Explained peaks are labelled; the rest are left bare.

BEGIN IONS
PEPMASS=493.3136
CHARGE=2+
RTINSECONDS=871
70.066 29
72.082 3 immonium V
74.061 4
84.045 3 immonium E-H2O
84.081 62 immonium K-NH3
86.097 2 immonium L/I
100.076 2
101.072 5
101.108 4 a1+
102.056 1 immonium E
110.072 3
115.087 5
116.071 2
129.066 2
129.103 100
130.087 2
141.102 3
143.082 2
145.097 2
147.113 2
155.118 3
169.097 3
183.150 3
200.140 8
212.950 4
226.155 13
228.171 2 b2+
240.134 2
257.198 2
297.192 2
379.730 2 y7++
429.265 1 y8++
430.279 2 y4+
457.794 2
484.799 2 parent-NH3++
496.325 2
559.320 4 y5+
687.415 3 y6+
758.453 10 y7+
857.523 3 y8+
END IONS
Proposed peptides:
* KVAKEIARA, fairly high
Share of listed intensity explained: 34%; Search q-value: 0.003; Protein match: Protein CutA (CUTA, O60888); Taxon: Homo sapiens; Measured neutral mass: 984.613 Da; Stretches of unproven order: I6-A9

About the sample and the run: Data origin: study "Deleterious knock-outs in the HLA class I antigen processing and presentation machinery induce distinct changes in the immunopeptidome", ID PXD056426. The origin of the sample is Homo sapiens. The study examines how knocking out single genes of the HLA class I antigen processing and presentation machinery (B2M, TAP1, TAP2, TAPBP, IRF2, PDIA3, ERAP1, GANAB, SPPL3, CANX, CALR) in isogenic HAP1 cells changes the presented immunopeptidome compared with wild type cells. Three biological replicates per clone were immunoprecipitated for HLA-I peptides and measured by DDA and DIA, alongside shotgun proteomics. No digest: the peptides were measured without adding a protease. Acquisition: HCD on Q Exactive HF.